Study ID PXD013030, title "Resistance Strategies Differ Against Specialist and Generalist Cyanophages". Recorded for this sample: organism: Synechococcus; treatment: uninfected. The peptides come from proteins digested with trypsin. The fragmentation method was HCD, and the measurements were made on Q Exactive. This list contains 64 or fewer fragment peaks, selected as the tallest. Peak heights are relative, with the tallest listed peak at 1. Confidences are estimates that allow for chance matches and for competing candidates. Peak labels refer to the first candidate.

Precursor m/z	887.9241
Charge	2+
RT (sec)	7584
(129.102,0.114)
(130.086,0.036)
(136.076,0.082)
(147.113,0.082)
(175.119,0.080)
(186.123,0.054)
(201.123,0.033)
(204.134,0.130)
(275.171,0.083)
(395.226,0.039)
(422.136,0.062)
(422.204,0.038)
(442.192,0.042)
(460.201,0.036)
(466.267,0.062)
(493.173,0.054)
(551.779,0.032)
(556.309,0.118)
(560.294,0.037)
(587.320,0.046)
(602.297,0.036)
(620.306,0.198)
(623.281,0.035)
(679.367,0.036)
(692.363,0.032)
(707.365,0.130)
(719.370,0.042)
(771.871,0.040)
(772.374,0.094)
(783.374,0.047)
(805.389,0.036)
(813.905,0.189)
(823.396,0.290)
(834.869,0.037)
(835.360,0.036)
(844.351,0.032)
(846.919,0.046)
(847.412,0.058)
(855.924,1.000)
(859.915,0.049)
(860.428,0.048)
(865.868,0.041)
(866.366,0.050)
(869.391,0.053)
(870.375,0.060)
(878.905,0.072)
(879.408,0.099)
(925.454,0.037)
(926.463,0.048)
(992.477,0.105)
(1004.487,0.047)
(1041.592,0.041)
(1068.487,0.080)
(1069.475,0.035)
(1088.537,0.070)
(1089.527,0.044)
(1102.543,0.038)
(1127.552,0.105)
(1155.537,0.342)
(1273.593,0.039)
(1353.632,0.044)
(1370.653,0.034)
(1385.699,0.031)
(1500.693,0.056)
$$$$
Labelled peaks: 129.102 = y1-18 | 130.086 = y1-17 | 136.076 = imm. Y | 147.113 = y1 | 186.123 = y2-18 | 204.134 = y2 | 275.171 = y3 | 422.204 = y4 | 556.309 = y6-64 | 560.294 = b4 | 602.297 = y6-18 | 620.306 = y6 | 679.367 = a5 | 707.365 = b5 | 719.370 = y7-64 | 783.374 = y7 | 855.924 = prec-64^2 | 879.408 = prec-17^2 | 992.477 = b8 | 1004.487 = y10-64 | 1068.487 = y10 | 1127.552 = a9 | 1155.537 = b9 | 1353.632 = b11 | 1500.693 = b12
Peptide: RFQQFPGMYPTM[+15.9949]AGK
Confidence: almost certain
Modifications: oxidation on M12 | Formula: C80H119N21O21S2 | Precursor error: +0.3 ppm | Explained intensity: 59% | Bond coverage: 8 of 14 | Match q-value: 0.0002